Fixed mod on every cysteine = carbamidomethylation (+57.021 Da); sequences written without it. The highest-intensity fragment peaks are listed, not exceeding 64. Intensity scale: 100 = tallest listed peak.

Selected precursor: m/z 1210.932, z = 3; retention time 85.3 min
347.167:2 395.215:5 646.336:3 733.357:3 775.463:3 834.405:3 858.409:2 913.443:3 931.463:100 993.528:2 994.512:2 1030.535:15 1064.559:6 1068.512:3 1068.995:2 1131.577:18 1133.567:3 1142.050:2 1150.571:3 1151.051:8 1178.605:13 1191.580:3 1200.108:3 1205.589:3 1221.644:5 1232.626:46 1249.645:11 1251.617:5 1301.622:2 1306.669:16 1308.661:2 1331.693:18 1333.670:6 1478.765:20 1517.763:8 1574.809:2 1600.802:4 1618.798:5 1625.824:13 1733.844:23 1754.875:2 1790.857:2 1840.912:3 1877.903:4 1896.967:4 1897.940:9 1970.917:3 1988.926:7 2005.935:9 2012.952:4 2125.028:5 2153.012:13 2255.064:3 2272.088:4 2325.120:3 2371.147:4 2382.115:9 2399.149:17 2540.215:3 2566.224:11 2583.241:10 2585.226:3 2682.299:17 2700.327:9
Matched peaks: 347.17 = y(3), 646.34 = y(5), 733.36 = y(6), 834.41 = y(7), 931.46 = y(8), 1030.54 = y(9), 1131.58 = y(10), 1232.63 = y(11), 1331.69 = y(12), 1478.77 = y(13), 1625.82 = y(14), 1840.91 = y(16), 1897.94 = y(17), 2012.95 = y(18), 2325.12 = y(21), 2382.12 = y(22), 1191.58 = y(22)++, 395.22 = b(3), 775.46 = b(7), 993.53 = b(9), 1064.56 = b(10), 1178.61 = b(11), 1249.65 = b(12), 1306.67 = b(13), 1517.76 = b(15), 1618.80 = b(16), 1733.84 = b(17), 1790.86 = b(18), 1877.90 = b(19), 2005.94 = b(20), 2153.01 = b(21), 2399.15 = b(23), 2700.33 = b(26), 913.44 = y(8)-H2O, 1600.80 = b(16)-H2O, 858.41 = b(17)-H2O++, 1988.93 = b(20)-NH3, 1068.51 = b(21)-NH3++, 1142.05 = b(22)-NH3++, 2583.24 = b(25)-H2O, 2682.30 = b(26)-H2O, 1221.64 = a(12), 2125.03 = a(21), 2371.15 = a(23)
Peptide: HTRPGLLSMANAGPNTN[+0.9840]GSQFFVTTVPTSWLDGR - 98%
Modified residues: deamidation on N17 | Molecular formula: C159H244N46O50S | Theoretical neutral mass: 3629.7685 Da | Bond coverage: 23 of 33 | Protein match: Peptidyl-prolyl cis-trans isomerase (SMACR_01404, A0A8S8ZUD7) | Residues: 147-180 | Precursor neutral mass: 3629.774 Da

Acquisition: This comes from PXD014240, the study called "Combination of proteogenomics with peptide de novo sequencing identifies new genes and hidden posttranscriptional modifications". The sample derives from Sordaria macrospora. Proteolysis was carried out with trypsin.